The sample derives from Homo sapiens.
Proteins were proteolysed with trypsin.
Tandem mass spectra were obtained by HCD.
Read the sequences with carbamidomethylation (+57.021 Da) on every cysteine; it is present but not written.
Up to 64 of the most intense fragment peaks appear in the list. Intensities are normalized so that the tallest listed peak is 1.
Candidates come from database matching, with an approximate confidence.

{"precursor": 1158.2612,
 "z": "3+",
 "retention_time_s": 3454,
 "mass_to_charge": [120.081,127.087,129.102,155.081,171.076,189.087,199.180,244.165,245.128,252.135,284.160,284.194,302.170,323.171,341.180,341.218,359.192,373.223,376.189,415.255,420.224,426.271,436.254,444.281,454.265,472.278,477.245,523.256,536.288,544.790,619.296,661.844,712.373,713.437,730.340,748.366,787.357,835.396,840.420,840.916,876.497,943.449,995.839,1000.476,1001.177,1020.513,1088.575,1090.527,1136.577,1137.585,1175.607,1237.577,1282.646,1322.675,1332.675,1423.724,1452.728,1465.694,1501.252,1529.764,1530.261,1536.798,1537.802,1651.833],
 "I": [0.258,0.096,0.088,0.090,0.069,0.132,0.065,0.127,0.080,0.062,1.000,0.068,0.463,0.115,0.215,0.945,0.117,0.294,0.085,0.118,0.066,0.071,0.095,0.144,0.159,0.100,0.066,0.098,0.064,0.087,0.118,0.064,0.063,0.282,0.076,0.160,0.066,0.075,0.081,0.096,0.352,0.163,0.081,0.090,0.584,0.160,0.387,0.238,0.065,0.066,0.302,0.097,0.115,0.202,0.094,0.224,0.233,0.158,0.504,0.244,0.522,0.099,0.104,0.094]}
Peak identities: 244.165 (y2), 341.218 (y3), 713.437 (y6), 876.497 (y7), 1088.575 (y9), 544.790 (y9^2), 1175.607 (y10), 1322.675 (y11), 661.844 (y11^2), 1423.724 (y12), 1536.798 (y13), 1651.833 (y14), 1136.577 (y20^2), 1282.646 (y22^2), 1452.728 (y26^2), 1501.252 (y27^2), 1529.764 (y28^2), 189.087 (b2), 302.170 (b3), 415.255 (b4), 472.278 (b5), 129.102 (y1-H2O), 171.076 (b2-H2O), 284.160 (b3-H2O), 454.265 (b5-H2O), 444.281 (a5), 127.087 (internal GP-CO), 155.081 (internal GP), 245.128 (internal PF), 252.135 (internal GPP), 284.194 (internal ILG), 341.180 (internal PGSV), 373.223 (internal PFK), 376.189 (internal FLD), 523.256 (internal FFLD), 536.288 (internal YPFK), 748.366 (internal PDYPFK), 120.081 (imm(F)), 1530.261 (y28^2 13C), 1537.802 (y13 13C)
Possible identities:
  STILGPPGSVYEGGVFFLDITFSPDYPFKPPK (prob. 99%)
Modifications: none | Molecular formula: C168H242N34O46 | Monoisotopic mass: 3471.7642 Da | Mass error: -0.7 ppm | Explained intensity: 75% | Source protein: Ubiquitin-conjugating enzyme E2 E2 (UBE2E2, Q96LR5) | Location: 89-120 | Organism: Homo sapiens | Precursor neutral mass: 3471.762 Da | Order taken from the database: S1-T2, P7-V10, Y11-E12, G13-L18, P24-D25, P27-K29, P31-K32